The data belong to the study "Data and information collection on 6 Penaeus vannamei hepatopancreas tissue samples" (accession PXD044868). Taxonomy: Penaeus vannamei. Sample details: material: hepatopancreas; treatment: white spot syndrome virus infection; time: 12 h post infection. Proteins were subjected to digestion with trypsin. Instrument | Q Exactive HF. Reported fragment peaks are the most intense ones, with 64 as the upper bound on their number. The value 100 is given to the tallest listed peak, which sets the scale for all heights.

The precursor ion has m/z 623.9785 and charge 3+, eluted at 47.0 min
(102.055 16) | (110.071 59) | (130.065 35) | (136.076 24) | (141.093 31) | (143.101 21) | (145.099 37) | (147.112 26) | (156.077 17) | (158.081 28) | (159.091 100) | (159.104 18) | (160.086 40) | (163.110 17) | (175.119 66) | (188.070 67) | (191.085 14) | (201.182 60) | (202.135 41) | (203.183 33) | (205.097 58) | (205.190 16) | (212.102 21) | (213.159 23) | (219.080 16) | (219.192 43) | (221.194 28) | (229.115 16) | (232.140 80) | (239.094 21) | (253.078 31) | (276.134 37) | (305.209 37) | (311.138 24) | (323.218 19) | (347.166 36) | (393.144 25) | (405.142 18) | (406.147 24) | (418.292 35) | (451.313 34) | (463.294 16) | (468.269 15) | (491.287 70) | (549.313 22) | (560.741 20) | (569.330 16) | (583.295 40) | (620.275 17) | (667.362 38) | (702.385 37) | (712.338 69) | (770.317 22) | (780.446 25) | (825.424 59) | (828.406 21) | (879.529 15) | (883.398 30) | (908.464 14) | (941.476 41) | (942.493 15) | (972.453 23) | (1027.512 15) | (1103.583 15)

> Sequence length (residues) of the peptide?
13 residues long.

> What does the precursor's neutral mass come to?
Neutral mass = 3 × (m/z − 1.00728) = 1868.914 Da.

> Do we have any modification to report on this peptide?
Yes, this peptide has an iTRAQ 8-plex tag on the N-terminus and deamidation on N11.

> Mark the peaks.
W immonium 159.091
y2 232.140
b1 491.287
y1 175.119
H immonium 110.071
b3 702.385
y3 347.166
y8 883.398
y7 770.317
a1 463.294

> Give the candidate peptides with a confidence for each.
(+304.21)-WPNWVLGNHDN(+0.98)GR (confidence 99%)

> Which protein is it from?
alpha-glucosidase (C7M84_005000, A0A423TJ01), residues 353 to 365.

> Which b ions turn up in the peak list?
b1 and b3.

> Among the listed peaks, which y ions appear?
y1, y2, y3, y7 and y8.

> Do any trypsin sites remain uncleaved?
Count: 0.